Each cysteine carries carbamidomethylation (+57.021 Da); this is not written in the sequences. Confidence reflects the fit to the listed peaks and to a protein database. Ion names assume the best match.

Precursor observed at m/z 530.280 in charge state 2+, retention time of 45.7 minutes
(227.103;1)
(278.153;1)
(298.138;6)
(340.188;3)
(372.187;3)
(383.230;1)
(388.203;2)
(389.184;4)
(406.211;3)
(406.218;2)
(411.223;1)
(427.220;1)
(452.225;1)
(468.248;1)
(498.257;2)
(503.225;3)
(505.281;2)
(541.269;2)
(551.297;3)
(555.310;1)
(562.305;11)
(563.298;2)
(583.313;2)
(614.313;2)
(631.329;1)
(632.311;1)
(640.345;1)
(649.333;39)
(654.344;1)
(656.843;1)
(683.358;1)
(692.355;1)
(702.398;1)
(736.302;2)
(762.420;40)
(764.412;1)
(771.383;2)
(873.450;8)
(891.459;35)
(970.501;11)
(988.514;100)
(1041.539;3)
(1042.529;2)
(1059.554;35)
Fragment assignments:
- y2, 278.153
- y3, 406.211
- y4, 505.281
- y5, 562.305
- y6, 649.333
- y7, 762.420
- y8, 891.459
- y9, 988.514
- b3, 298.138
- b4, 411.223
- b5, 498.257
- b7, 654.344
- y3-H2O, 388.203
- y3-NH3, 389.184
- y6-H2O, 631.329
- y6-NH3, 632.311
- y8-H2O, 873.450
- y9-H2O, 970.501
- a4, 383.230
- p, 1059.554
- int. PE, 227.103
- int. PEL, 340.188
- int. SGVQ, 372.187
- int. PELS, 427.220
Top candidate: APELSGVQMK
Conf.: near certain
Modified residues: none
Elemental formula: C45H78N12O15S
Calculated monoisotopic mass: 1058.5430 Da
Explained intensity: 90%
Cleavages seen: 8 of 9
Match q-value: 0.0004
Neutral mass: 1058.545 Da
Order not shown by the fragments: M9-K10

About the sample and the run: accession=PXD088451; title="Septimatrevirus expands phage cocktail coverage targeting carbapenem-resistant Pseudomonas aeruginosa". Proteins were digested with trypsin. The spectra were recorded on timsTOF HT.